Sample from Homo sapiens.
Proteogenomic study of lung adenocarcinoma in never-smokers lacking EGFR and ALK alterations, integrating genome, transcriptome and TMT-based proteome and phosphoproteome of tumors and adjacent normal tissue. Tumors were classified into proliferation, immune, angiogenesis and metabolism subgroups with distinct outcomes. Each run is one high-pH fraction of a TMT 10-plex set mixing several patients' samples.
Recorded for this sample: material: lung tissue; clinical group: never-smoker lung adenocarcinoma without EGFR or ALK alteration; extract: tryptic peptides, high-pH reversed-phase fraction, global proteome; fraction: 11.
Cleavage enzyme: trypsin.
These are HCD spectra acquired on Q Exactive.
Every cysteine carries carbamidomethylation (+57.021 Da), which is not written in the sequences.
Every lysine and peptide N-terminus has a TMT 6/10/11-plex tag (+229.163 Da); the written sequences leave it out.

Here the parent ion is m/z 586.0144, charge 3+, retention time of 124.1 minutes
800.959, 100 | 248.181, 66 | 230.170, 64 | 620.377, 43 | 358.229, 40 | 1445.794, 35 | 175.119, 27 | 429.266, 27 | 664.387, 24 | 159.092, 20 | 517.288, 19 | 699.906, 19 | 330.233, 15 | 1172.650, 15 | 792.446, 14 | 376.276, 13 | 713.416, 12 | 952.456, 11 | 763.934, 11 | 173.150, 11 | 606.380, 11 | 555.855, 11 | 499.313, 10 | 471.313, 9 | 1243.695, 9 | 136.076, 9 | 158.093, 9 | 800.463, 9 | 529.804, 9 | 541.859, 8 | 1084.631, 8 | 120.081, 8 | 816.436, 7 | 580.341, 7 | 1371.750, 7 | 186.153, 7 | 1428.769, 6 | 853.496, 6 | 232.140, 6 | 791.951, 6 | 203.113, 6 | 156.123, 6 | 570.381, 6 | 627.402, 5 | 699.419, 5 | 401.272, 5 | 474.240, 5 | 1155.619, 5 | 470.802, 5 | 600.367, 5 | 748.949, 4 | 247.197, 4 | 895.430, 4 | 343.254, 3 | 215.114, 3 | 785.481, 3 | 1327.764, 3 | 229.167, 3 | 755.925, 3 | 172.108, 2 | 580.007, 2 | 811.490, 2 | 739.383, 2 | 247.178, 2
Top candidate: QAPGKGLEWVGR, probability 99%
Molecular formula: C74[13C]8H132N20[15N]2O20
Share of listed intensity explained: 45%
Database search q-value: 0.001
Order not shown by the fragments: P3-K5
Fragment assignments: 230.170 = intact tag, 620.377 = b8²⁺, 358.229 = b1, 175.119 = y1, 429.266 = b2, 664.387 = y10²⁺, 159.092 = imm W, 517.288 = y4, 699.906 = y11²⁺, 330.233 = a1, 713.416 = b9²⁺, 555.855 = b7²⁺, 499.313 = b6²⁺, 158.093 = y1-NH3, 816.436 = y7, 580.341 = prec-NH3³⁺, 232.140 = y2, 401.272 = a2, 470.802 = b5²⁺, 215.114 = y2-NH3, 1327.764 = y10, 580.007 = prec-H2O³⁺, 811.490 = internal-PGKGLE